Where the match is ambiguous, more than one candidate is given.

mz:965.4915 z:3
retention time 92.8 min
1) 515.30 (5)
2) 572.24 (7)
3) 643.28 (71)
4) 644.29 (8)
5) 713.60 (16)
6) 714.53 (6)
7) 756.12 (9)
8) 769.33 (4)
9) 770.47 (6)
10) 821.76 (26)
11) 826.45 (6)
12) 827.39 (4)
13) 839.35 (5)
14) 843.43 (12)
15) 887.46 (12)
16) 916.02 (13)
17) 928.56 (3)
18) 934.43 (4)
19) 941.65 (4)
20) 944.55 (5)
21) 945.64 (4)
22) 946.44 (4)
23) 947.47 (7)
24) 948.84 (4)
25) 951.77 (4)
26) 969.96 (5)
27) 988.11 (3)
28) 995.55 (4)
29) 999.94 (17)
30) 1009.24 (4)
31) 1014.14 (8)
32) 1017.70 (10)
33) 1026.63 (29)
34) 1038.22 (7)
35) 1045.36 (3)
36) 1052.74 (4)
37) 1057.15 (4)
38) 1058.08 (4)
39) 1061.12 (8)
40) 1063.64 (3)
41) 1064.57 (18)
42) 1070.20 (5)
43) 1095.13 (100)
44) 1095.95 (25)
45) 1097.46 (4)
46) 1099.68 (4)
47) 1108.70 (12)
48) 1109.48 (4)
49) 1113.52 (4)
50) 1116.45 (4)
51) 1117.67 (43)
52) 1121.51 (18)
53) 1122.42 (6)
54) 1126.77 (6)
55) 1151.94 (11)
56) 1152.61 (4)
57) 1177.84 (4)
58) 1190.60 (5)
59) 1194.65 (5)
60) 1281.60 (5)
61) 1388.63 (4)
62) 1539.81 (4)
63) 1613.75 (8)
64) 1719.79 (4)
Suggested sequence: [TMT6plex]-GDIGPP[Oxidation]GPQGPP[Oxidation]GPQGPNGLSIPGEQGR (35%) or other (65%)
Neutral mass: 2893.453 Da
Fragment assignments: 643.28 y6+, 1117.67 b22-H2O++, 1026.63 b20++, 1064.57 b9+, 1121.51 b10+, 916.02 y19++, 887.46 y18++, 843.43 y8+, 1017.70 b20-H2O++, 1061.12 b21-H2O++, 1613.75 b15+, 644.29 y6+ 13C, 572.24 b4+, 1122.42 b10+ 13C, 969.96 b19++, 515.30 b3+, 1281.60 y13+, 839.35 b7+, 1194.65 b24-H2O++, 1070.20 b21++, 1388.63 b13+, 1057.15 y22++, 995.55 y10-H2O+, 1113.52 y23++, 941.65 b18++

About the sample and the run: organism=Homo sapiens. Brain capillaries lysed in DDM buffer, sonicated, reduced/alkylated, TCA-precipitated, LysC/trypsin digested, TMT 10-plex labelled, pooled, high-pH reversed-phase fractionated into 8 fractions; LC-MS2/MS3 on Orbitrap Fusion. Digestion was done with trypsin. Acquisition: CID on Orbitrap Fusion. Expect fragment mass errors of up to 0.5 m/z.